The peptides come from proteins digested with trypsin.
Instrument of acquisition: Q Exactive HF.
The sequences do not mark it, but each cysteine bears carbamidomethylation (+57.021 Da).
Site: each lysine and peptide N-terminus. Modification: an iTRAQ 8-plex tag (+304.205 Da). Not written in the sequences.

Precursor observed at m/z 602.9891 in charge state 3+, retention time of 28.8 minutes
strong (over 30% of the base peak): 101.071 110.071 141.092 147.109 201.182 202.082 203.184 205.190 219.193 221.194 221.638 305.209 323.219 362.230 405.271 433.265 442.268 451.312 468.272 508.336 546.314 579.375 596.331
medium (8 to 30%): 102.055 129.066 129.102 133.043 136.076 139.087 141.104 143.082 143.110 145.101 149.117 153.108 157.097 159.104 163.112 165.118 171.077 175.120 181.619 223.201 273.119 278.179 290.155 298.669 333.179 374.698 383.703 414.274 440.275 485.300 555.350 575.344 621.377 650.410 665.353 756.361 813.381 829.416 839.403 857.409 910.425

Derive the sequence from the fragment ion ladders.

At charge 3+, a precursor m/z of 602.9891 gives a neutral mass of 1805.945 Da.

Here is the y series, read from the C-terminus and starting from water plus a proton (19.018):
y1 451.312: +432.294 = K(+304.21)
y2 508.336: +57.024 = G
y3 579.375: +71.039 = A
y4 650.410: +71.035 = A
The last y ion falls 1156.54 short of MH+, which corresponds to an unread stretch

Stepping through the b ions from the N-terminus, beginning from a proton (1.007):
b1 468.272: +467.265 = Y with the terminal +304.21
b2 596.331: +128.059 = Q
b3 756.361: +160.030 = C(+57.02)
b4 857.409: +101.048 = T

Across the two ladders, b 857.409 to the complement of y 650.410: 300.14 = a gap that fits H + Y, or N + W (order open)

The steps fix YQCT[300.14]AAGK, where a mass stands for residues that they leave open.

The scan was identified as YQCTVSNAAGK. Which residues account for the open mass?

The gap of 300.14 is VSN, calculated 300.143.
Total: 1805.956 Da calculated, 1805.945 Da from the precursor.

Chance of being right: 99%
Interpreted peaks: 468.27: b1, 508.34: y2, 596.33: b2, 305.21: tag ion, 579.38: y3, 101.07: imm. Q, 451.31: y1, 839.40: b4-H2O, 133.04: imm. C(cam), 136.08: imm. Y, 756.36: b3, 440.28: a1, 857.41: b4, 650.41: y4, 273.12: int SNA, 829.42: a4